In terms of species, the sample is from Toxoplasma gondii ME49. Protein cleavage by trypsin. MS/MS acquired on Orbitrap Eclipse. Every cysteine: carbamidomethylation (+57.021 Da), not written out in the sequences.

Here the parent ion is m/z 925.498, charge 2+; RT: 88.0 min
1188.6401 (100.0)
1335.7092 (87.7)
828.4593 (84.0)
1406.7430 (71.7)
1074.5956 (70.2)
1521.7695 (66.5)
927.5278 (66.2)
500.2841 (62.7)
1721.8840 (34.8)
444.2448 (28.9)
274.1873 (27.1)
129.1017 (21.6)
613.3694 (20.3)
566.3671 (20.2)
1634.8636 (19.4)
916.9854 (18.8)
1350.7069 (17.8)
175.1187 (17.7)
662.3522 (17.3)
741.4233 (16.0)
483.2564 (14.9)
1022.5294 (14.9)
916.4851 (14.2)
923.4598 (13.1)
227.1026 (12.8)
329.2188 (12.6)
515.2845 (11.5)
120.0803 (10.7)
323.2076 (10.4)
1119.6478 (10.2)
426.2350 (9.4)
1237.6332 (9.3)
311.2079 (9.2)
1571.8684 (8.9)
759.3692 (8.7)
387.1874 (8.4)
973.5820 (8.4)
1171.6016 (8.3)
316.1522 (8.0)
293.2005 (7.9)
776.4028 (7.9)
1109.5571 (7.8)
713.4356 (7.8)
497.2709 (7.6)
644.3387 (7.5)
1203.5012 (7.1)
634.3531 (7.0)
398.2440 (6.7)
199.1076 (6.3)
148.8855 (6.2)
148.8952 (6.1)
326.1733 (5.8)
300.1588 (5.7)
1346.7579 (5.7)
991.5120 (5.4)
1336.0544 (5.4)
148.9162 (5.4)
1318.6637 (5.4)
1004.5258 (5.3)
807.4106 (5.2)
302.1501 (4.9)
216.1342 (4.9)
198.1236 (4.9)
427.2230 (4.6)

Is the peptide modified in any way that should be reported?
None to report.

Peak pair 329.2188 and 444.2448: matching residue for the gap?
They sit 115.0260 apart, and that matches aspartate (D) (residue mass 115.0269).

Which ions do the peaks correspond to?
y1 = 175.1187 | y2 = 274.1873 | y4 = 500.2841 | y5 = 613.3694 | y6 = 741.4233 | y7 = 828.4593 | y8 = 927.5278 | y9 = 1074.5956 | y10 = 1188.6401 | y11 = 1335.7092 | y12 = 1406.7430 | y13 = 1521.7695 | y14 = 1634.8636 | y15 = 1721.8840 | b2 = 216.1342 | b3 = 329.2188 | b4 = 444.2448 | b5 = 515.2845 | b6 = 662.3522 | b7 = 776.4028 | b8 = 923.4598 | b9 = 1022.5294 | b10 = 1109.5571 | b11 = 1237.6332 | b12 = 1350.7069 | y4-NH3 = 483.2564 | y10-NH3 = 1171.6016 | b2-H2O = 198.1236 | b2-NH3 = 199.1076 | b3-H2O = 311.2079 | b4-H2O = 426.2350 | b4-NH3 = 427.2230 | b5-H2O = 497.2709 | b6-H2O = 644.3387 | b7-NH3 = 759.3692 | b9-H2O = 1004.5258 | a6 = 634.3531 | precursor-H2O++ = 916.4851 | precursor-NH3++ = 916.9854 | internal PE = 227.1026 | internal SID = 316.1522 | internal PEV = 326.1733 | internal SIDA = 387.1874 | immonium F = 120.0803

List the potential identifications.
KSIDAFNFVSQLPEVR (almost certain)

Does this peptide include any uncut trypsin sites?
1, on the C-terminal side of K1.

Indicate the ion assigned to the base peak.
m/z 1188.6401 is labelled y10, which refers to the last 10 residues (NFVSQLPEVR), charge 1+.